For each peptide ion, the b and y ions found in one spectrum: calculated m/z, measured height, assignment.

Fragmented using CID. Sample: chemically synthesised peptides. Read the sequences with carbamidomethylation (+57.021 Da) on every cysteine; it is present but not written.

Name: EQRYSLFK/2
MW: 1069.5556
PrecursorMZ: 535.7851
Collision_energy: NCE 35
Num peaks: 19
247.652 3 y4^2
258.108 23 b2
289.140 5 b4^2
294.181 22 y2
329.184 5 y5^2
332.656 6 b5^2
389.198 20 b6^2
407.265 16 y3
414.210 16 b3
462.732 23 b7^2
471.264 100 y7^2
494.297 20 y4
577.273 5 b4
657.361 9 y5
664.305 14 b5
777.389 30 b6
813.462 5 y6
924.457 48 b7
941.520 11 y7

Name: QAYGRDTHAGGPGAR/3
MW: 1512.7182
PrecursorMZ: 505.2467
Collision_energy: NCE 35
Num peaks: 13
361.688 5 y8^2
400.230 4 y4
412.212 100 y9^2
457.252 12 y5
465.215 11 b8^2
469.726 5 y10^2
514.273 25 y6
529.244 2 b10^2
576.289 7 b5
585.310 32 y7
657.819 33 y13^2
691.316 23 b6
693.337 7 y14^2

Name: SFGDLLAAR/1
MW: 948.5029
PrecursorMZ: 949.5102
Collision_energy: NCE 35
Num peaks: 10
407.156 1 b4
430.277 3 y4
520.240 3 b5
543.361 100 y5
633.324 3 b6
658.388 4 y6
704.361 4 b7
715.410 3 y7
775.398 4 b8
862.478 2 y8

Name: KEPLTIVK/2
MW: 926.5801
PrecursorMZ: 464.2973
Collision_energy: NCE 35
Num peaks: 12
147.113 3 y1
246.181 3 y2
258.145 5 b2
335.729 4 y6^2
359.265 1 y3
391.245 3 b7^2
400.250 2 y7^2
573.397 1 y5
670.450 100 y6
682.413 4 b6
781.482 13 b7
799.492 29 y7

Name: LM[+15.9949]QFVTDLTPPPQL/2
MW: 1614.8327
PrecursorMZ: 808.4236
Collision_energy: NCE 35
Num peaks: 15
357.213 6 y3
454.266 8 y4
536.254 1 b4
551.319 100 y5
635.322 5 b5
652.366 12 y6
736.370 8 b6
765.451 5 y7
851.397 2 b7
880.477 3 y8
964.481 13 b8
981.525 4 y9
1065.529 75 b9
1162.581 1 b10
1259.634 3 b11

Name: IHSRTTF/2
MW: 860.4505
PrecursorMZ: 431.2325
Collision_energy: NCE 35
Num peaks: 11
166.086 12 y1
251.150 53 b2
267.134 2 y2
338.182 2 b3
348.693 13 b6^2
374.690 100 y6^2
524.283 4 y4
595.331 1 b5
611.315 99 y5
696.379 2 b6
748.374 3 y6